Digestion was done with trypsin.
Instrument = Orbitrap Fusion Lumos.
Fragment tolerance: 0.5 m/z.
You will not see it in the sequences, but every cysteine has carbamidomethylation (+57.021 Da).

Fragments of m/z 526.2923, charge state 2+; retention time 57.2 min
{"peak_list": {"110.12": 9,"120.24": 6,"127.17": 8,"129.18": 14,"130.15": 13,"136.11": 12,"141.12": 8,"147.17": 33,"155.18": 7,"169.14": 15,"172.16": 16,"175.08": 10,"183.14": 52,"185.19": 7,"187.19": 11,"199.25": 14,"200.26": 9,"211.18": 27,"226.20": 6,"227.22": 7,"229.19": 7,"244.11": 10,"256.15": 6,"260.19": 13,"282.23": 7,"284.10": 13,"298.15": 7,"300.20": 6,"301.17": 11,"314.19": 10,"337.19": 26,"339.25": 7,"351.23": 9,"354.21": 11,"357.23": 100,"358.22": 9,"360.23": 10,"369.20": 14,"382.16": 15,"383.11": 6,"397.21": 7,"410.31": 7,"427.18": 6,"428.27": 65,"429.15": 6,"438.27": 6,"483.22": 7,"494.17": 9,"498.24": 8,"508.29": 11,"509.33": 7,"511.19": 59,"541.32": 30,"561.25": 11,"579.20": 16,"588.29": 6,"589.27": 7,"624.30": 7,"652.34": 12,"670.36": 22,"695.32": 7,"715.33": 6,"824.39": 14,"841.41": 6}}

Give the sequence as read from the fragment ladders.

The neutral mass is 1050.570 Da for the 2+ precursor at m/z 526.2923.

From the C-terminus, the y series, with water plus one proton (19.018) as its origin:
y1 147.17: +128.15 = K/Q
y2 260.19: +113.02 = L/I
y3 357.23: +97.04 = P
y4 428.27: +71.04 = A
y5 541.32: +113.05 = L/I
y6 670.36: +129.04 = E
y8 841.41: +171.05 = a gap that may be G + N (this step gives no order)
Difference between MH+ and the last y ion: 210.17 = a gap that may be L/I + P (this step gives no order)

The b ladder begins at 1.007 (a proton) and is read from the N-terminus:
b2 211.18: +210.17 = a gap that may be L/I + P (this step gives no order)
b4 382.16: +170.98 = a gap that may be G + N (this step gives no order)
b5 511.19: +129.03 = E
b6 624.30: +113.11 = L/I
b7 695.32: +71.02 = A
End of the b ladder to MH+ - H2O: 338.25 = residues not identified by this step

Together the steps give (210.17 Da)(170.98 Da)ELAPL(K/Q), with each open stretch written as its mass. I and L are not distinguished.

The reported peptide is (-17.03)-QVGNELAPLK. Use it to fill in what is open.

210.17: (-17.03)-QV, 210.100 by calculation
170.98: GN, 171.064 by calculation
Calculated mass 1050.571 Da; observed 1050.570 Da.

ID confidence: very high, 99%
Interpreted peaks: {"129.18": "y1-H2O", "147.17": "y1", "183.14": "a2", "211.18": "b2", "260.19": "y2", "339.25": "y3-H2O", "354.21": "a4", "357.23": "y3", "358.22": "y3 iso1", "382.16": "b4", "410.31": "y4-H2O", "428.27": "y4", "429.15": "y4 iso1", "483.22": "a5", "494.17": "b5-NH3", "511.19": "b5", "541.32": "y5", "624.30": "b6", "652.34": "y6-H2O", "670.36": "y6", "695.32": "b7", "824.39": "y8-NH3", "841.41": "y8"}